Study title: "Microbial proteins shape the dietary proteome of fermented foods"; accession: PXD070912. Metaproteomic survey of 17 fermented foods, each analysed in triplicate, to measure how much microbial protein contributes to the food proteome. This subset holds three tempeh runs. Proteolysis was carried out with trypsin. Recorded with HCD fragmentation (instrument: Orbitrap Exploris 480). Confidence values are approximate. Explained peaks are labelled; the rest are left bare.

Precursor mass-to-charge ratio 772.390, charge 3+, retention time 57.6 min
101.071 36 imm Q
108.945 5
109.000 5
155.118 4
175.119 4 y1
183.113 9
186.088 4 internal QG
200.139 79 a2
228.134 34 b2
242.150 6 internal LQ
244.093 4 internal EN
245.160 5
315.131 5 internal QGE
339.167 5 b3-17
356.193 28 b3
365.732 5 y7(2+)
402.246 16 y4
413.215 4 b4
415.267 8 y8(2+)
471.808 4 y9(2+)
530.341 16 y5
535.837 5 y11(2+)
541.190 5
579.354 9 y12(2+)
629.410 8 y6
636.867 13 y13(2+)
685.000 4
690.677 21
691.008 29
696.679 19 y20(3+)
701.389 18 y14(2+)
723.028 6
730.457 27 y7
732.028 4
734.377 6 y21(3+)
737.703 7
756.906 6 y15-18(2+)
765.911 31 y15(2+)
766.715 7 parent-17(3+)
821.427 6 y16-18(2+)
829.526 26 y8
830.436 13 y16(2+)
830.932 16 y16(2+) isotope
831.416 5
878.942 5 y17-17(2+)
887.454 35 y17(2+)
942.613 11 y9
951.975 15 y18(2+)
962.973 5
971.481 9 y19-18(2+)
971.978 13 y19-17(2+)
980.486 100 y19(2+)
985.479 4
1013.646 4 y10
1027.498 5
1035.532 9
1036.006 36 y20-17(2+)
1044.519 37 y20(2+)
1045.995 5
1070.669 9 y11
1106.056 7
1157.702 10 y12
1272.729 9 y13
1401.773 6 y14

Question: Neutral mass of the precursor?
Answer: Neutral mass: 2314.148 Da; formula: (m/z − 1.00728) × 3.

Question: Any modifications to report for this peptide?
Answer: No, there is none to report.

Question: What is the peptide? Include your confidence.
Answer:
* NLQGENEEEDSGAIVTVKGGLR, probability 0.99